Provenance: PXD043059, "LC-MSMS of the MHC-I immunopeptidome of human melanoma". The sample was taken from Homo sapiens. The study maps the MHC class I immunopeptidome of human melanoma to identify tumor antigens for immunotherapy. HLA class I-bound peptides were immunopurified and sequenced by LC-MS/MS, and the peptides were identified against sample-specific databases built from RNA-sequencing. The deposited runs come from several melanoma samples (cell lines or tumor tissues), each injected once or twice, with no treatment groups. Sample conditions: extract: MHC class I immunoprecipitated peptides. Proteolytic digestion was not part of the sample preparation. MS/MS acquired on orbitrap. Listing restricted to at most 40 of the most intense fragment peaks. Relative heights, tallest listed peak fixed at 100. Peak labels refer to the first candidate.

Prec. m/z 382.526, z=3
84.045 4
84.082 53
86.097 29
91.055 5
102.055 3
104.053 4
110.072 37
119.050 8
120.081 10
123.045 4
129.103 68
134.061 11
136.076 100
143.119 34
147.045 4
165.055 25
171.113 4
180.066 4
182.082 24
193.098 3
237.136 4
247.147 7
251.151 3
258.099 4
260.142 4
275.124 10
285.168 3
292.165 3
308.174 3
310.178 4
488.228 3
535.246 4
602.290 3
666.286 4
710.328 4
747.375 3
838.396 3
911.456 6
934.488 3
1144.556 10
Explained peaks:
y_1 +Y: 182.082
y_2 +K: 310.178
y_6: 838.396
y_7^2+ +H: 488.228
b_2 +AV: 171.113
b_3 +H: 308.174
y_2-H2O: 292.165
y_7-CH4SO: 911.456
a_2: 143.119
internal-VH: 237.136
internal-HL: 251.151
internal-MK: 260.142
internal-HH: 275.124
internal-HHLM[Oxidation]: 535.246
imm. K-NH3: 84.082
imm. L/I: 86.097
imm. M: 104.053
imm. H: 110.072
imm. Y: 136.076
Sequences that fit:
  AVHHLM[Oxidation]MKY | leaning, 65%
  AVHHLMM[Oxidation]KY | doubtful, 30%
These differ only in where the modification sits.
Source protein: Carboxymethylenebutenolidase homolog (CMBL, Q96DG6)
Organism: Homo sapiens